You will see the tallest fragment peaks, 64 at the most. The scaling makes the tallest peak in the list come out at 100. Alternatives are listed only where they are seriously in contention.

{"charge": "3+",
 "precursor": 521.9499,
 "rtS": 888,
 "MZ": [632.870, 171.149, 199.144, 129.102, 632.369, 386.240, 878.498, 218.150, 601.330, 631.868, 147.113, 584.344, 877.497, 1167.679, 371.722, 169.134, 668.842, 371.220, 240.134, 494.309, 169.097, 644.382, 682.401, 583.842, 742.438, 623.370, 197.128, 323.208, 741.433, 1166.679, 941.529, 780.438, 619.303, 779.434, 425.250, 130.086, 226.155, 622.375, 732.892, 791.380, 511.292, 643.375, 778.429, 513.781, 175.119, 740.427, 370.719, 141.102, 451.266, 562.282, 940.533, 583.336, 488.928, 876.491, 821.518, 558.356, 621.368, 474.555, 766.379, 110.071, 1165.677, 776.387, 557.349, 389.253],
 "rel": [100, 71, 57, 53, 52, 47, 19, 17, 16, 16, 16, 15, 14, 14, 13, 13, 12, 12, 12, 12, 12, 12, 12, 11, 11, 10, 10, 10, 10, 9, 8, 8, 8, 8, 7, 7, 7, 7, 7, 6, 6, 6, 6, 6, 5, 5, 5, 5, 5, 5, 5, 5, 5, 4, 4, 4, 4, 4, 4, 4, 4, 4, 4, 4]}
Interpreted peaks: 129.102 -> y1-H2O, 130.086 -> y1-NH3, 147.113 -> y1, 218.150 -> y2, 488.928 -> y13^3, 562.282 -> y10^2, 619.303 -> y11^2, 668.842 -> y12^2, 732.892 -> y13^2, 791.380 -> y7
Matches:
* VKVNFGKTEEDVAK 90%
Modified residues: none
Molecular formula: C69H114N18O23
Theoretical neutral mass: 1562.8304 Da
Mass error: -1.6 ppm
Matched intensity: 15%
Cleavages seen: 7 of 13
Protein: Glycosyl hydrolase (Amuc_1120, B2UR61)
Observed mass: 1562.828 Da

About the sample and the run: The sample comes from Akkermansia muciniphila ATCC BAA-835. Sample details: strain: MucT (ATCC BAA-835); material: cells; medium: basal medium; treatment: vehicle control; time: 12 h. The enzyme used for digestion was trypsin. How were the spectra acquired? On Orbitrap Exploris 480, using HCD.